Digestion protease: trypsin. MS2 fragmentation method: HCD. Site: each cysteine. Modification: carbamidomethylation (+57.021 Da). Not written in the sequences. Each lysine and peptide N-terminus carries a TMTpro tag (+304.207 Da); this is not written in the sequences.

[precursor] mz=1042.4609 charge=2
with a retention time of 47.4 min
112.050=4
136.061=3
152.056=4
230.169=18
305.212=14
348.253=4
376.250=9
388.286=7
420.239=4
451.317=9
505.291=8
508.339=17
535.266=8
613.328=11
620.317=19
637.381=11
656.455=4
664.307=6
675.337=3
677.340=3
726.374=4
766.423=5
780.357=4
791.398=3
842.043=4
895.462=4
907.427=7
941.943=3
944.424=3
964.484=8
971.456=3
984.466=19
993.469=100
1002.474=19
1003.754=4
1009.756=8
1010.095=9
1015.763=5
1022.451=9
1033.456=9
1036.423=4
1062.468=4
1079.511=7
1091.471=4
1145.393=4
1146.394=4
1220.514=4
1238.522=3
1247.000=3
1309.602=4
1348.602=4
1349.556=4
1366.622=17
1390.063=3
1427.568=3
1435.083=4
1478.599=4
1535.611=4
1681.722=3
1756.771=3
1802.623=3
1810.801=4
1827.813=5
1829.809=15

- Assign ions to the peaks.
  305.21 [whole tag], 348.25 [a1], 376.25 [b1], 451.32 [y1], 505.29 [b2], 508.34 [y2], 620.32 [b3], 637.38 [y3], 677.34 [b4], 766.42 [y4], 895.46 [y5], 907.43 [b6], 964.48 [y6-H3PO4], 993.47 [prec-H3PO4²⁺], 1022.45 [b7], 1033.46 [prec-H2O²⁺], 1062.47 [y6], 1079.51 [y7-H3PO4], 1091.47 [b8-H3PO4], 1220.51 [b9-H3PO4], 1309.60 [y9-H3PO4], 1349.56 [b10-H3PO4], 1366.62 [y10-H3PO4], 1478.60 [b11-H3PO4], 1535.61 [b12-H3PO4]

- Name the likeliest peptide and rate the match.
  - AEDGTEDS(+79.97)EEEGK | very high

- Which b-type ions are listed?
  b1, b2, b3, b4, b6 and b7.

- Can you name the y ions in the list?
  y1, y2, y3, y4, y5 and y6.

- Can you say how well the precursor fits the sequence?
  The computed m/z is 1042.4637; the error is therefore -2.6 ppm.